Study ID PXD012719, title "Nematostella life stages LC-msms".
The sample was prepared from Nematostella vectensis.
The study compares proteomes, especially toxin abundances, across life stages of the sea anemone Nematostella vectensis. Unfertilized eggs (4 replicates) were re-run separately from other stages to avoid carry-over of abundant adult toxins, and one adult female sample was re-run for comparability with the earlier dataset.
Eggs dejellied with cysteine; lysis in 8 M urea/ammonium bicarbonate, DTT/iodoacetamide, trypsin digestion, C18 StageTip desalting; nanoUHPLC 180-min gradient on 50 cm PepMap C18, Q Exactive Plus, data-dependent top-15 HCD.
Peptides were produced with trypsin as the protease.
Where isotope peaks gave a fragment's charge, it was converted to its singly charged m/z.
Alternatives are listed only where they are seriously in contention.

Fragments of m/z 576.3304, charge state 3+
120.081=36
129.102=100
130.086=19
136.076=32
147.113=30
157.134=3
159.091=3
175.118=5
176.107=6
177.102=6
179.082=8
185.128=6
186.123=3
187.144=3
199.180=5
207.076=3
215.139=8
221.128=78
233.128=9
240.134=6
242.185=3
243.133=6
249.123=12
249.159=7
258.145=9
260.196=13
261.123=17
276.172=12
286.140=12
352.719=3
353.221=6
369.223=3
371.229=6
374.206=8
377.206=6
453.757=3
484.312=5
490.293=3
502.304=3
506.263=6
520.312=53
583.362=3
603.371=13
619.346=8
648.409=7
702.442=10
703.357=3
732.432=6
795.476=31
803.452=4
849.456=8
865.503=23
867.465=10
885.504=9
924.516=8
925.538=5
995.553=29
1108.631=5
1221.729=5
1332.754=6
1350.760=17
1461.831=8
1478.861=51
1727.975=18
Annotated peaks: 120.081 -> imm. F, 129.102 -> y1-H2O, 130.086 -> y1-NH3, 136.076 -> imm. Y, 147.113 -> y1, 157.134 -> int LA-CO, 185.128 -> int LA, 215.139 -> int EL-CO, 221.128 -> a2, 233.128 -> int PY-CO, 240.134 -> int KE-H2O, 242.185 -> y2-H2O, 243.133 -> int EL, 249.123 -> b2, 258.145 -> int KE, 260.196 -> y2, 261.123 -> int PY, 276.172 -> int FK, 353.221 -> int KEL-H2O, 371.229 -> int KEL, 374.206 -> int PYI, 453.757 -> y7-H2O^2+, 484.312 -> int KELL, 502.304 -> y4-H2O, 506.263 -> b4, 520.312 -> y4, 619.346 -> b5, 648.409 -> y5, 732.432 -> b6, 795.476 -> y6, 803.452 -> b7, 924.516 -> y7, 995.553 -> y8, 1108.631 -> y9, 1221.729 -> y10, 1332.754 -> y11-H2O, 1350.760 -> y11, 1461.831 -> y12-NH3, 1478.861 -> y12
Likeliest peptide: TFKELLAEFKPYIK (confidence 0.99)
Molecular formula: C85H131N17O21
Calculated mass: 1725.9705 Da
Precursor mass error: -0.7 ppm
Cleavages seen: 11 of 13
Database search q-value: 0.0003
Precursor neutral mass: 1725.969 Da
Residues whose order the peaks leave open: T1-F2, P11-Y12